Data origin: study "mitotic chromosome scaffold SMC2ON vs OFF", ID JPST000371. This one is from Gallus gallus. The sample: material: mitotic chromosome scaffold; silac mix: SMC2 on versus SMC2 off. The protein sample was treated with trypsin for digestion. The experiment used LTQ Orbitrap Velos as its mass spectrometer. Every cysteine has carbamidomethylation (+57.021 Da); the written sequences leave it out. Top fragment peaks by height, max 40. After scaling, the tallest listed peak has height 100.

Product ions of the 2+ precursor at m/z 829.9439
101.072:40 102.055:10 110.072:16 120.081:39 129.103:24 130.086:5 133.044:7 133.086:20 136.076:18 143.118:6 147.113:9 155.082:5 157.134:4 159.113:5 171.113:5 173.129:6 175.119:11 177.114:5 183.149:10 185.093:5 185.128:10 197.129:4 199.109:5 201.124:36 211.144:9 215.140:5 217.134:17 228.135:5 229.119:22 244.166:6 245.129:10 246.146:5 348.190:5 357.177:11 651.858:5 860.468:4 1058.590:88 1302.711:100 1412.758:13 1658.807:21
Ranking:
1. DLQPFPTTQALVYR[Label:13C(6)15N(4)]: moderate, 70%
Matched peaks: immonium Q = 101.07; immonium F = 120.08; immonium Y = 136.08; int(PT-CO) = 171.11; y1+ = 185.13; int(PT) = 199.11; a2+ = 201.12; int(PF-CO) = 217.13; b2+ = 229.12; int(PF) = 245.13; y2+ = 348.19; b3+ = 357.18; y11++ = 651.86; y9+ = 1058.59; y11+ = 1302.71; y12-H2O+ = 1412.76